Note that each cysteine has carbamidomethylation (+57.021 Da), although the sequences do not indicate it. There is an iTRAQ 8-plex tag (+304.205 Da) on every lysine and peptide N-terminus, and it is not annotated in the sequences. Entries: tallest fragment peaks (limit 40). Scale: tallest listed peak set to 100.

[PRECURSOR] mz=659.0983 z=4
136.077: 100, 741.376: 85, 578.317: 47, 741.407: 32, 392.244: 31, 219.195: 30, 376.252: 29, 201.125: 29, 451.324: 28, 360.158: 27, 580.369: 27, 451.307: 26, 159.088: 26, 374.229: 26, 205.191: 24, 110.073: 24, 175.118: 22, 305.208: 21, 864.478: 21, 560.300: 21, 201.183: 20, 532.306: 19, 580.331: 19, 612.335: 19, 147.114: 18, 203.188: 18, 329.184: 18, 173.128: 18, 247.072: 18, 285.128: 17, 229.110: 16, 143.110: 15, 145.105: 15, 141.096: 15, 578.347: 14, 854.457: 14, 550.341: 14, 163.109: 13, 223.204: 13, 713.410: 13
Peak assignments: 451.324 [y1]; 580.369 [y2]; 864.478 [y4]; 392.244 [b1]; 578.317 [b2]; 741.376 [b3]; 854.457 [b4]; 560.300 [b2-H2O]; 110.073 [H immonium]; 136.077 [Y immonium]; 159.088 [W immonium]; 305.208 [whole tag]
First choice: SWYIQSLMDLVEFHEK
Reliability: probable
PTMs: only the fixed ones
Error: -6.8 ppm
Matched intensity: 44%
Backbone bonds with an ion: 7 of 15
Protein match: Protein-serine/threonine kinase (PDK4, A0ABI7WAR2)
Organism: Felis catus
Measured neutral mass: 2632.364 Da

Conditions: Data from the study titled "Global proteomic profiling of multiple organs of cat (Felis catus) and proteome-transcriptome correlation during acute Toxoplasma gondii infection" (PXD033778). Sample organism: Felis catus. Sample details: time: 7 days post-infection. The digesting enzyme was trypsin. Instrument = TripleTOF 5600.